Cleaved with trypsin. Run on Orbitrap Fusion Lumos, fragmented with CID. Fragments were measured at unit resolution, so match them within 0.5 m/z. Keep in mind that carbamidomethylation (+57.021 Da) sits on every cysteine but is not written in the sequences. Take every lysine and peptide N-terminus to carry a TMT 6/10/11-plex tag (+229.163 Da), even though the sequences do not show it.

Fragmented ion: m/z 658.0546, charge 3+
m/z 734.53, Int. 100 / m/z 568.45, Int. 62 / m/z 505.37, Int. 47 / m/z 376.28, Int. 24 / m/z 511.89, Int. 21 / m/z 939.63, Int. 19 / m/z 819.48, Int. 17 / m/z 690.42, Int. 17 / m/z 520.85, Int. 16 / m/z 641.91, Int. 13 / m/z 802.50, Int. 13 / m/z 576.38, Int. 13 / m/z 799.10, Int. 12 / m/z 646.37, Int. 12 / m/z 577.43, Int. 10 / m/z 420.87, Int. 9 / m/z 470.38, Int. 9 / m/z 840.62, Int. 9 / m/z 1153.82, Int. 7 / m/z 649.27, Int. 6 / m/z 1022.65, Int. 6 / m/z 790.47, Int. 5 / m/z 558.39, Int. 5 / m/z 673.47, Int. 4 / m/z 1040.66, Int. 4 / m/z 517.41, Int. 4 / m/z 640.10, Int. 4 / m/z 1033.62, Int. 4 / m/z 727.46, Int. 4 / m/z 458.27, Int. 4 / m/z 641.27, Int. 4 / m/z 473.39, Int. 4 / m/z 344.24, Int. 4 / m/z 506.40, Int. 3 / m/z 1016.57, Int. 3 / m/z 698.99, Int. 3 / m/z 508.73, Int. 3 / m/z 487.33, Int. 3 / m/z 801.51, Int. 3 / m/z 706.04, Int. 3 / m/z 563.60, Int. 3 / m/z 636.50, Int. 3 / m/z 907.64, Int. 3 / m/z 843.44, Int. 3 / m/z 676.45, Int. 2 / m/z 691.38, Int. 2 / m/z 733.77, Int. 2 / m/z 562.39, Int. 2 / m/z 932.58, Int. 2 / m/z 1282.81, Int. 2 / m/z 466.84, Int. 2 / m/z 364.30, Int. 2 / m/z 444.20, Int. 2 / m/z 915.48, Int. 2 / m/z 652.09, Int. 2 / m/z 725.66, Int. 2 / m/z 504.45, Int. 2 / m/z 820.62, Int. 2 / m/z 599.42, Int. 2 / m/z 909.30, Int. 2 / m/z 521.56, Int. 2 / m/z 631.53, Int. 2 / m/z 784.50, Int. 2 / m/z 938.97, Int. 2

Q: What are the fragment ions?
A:
376.28: y1
505.37: y2
576.38: y3
690.42: y4
819.48: y5
932.58: y6
1033.62: y7
517.41: y7²⁺
599.42: b3
727.46: b4
840.62: b5
420.87: b5²⁺
939.63: b6
470.38: b6²⁺
1040.66: b7
520.85: b7²⁺
1153.82: b8
1282.81: b9
641.91: b9²⁺
698.99: b10²⁺
734.53: b11²⁺
799.10: b12²⁺
487.33: y2-H2O
673.47: y4-NH3
801.51: y5-H2O
802.50: y5-NH3
1016.57: y7-NH3
1022.65: b7-H2O
511.89: b7-H2O²⁺
568.45: b8-H2O²⁺
506.40: y2 iso1
691.38: y4 iso1
820.62: y5 iso1

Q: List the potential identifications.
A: LQQQIVTIENAEK
P(correct): 99%
Other candidates: n/a

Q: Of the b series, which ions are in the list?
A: b3, b4, b5, b6, b7, b8, b9, b10, b11 and b12.

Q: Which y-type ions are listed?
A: y1, y2, y3, y4, y5, y6 and y7.

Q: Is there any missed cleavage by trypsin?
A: No missed sites.

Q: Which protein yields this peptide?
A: Centrosomal protein of 83 kDa (CEP83, Q9Y592), residues 451 to 463.